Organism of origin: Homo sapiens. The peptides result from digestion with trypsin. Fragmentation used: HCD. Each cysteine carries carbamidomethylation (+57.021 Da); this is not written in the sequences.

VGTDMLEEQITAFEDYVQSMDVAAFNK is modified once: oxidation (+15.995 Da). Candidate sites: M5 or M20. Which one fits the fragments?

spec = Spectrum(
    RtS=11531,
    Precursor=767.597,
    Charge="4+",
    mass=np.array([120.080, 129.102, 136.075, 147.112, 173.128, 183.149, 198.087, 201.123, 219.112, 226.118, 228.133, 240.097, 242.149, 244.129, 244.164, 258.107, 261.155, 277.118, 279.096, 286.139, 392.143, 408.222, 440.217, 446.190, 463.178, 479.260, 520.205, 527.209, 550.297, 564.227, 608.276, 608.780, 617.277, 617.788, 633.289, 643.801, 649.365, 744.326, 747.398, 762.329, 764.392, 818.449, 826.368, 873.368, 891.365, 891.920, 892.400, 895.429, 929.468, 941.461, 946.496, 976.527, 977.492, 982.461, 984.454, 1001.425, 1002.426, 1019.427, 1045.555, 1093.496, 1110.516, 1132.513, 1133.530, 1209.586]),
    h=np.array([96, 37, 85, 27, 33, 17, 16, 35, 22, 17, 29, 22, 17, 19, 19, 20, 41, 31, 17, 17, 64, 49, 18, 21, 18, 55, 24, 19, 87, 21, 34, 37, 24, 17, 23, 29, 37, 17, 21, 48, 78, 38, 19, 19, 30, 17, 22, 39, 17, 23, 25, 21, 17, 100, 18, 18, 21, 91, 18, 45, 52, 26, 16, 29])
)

M5 bears the modification, and the peptide is VGTDM(ox)LEEQITAFEDYVQSMDVAAFNK. When tested against y9 at 982.461, b9 at 1019.427 and y10 at 1110.516, the placement at M5 holds and the placement at M20 does not.

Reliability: 99%
Matched peaks: F immonium (120.08), a2 (129.10), Y immonium (136.08), y1 (147.11), internal AF (219.11), internal VQ (228.13), internal EQ-H2O (240.10), internal QI (242.15), y2-NH3 (244.13), internal EQ (258.11), y2 (261.16), internal FE (277.12), internal DY (279.10), internal DVA (286.14), internal FED (392.14), y3 (408.22), internal AFED (463.18), y4 (479.26), b5 (520.21), y5 (550.30), b6 (633.29), y6 (649.37), b7-H2O (744.33), b7 (762.33), y7 (764.39), b8-H2O (873.37), b8 (891.37), y8 (895.43), y9 (982.46), b9-H2O (1001.43), b9-H2O 13C (1002.43), b9 (1019.43), y10-NH3 (1093.50), y10 (1110.52), b10 (1132.51), y11 (1209.59)